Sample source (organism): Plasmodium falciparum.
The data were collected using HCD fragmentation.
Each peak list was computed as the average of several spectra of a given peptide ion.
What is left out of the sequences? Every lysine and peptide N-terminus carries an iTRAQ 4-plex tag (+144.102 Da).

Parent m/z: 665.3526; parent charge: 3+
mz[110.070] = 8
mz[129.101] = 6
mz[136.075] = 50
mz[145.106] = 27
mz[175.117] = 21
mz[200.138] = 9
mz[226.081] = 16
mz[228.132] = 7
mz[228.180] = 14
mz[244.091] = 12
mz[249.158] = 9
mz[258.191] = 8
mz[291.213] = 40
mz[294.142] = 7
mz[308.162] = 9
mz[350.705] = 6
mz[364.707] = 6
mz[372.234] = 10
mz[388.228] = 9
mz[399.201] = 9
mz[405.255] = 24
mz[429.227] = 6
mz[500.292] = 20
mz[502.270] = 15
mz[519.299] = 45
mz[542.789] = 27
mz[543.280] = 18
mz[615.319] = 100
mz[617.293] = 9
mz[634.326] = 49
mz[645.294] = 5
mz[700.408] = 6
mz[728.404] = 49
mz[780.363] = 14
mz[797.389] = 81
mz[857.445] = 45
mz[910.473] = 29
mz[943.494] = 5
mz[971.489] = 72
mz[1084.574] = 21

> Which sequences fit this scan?
LNQDIENLLYDNNK
Conf.: firm
Could also be: -

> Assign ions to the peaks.
Imm-Y at 136.08, intact tag at 145.11, internal NL-CO at 200.14, internal NL at 228.13, internal QD at 244.09, b1 at 258.19, y1 at 291.21, b2 at 372.23, y2-NH3 at 388.23, y5^2 at 399.20, y2 at 405.26, b3 at 500.29, y3-NH3 at 502.27, y3 at 519.30, b4 at 615.32, y4-NH3 at 617.29, y4 at 634.33, a5 at 700.41, b5 at 728.40, y5-NH3 at 780.36, y5 at 797.39, b6 at 857.45, y6 at 910.47, a7 at 943.49, b7 at 971.49, b8 at 1084.57

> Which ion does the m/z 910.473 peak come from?
m/z 910.473 is y6: the last 6 residues (LYDNNK), charge 1+.

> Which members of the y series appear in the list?
y1, y2, y3, y4, y5 and y6.

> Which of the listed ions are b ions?
b1, b2, b3, b4, b5, b6, b7 and b8.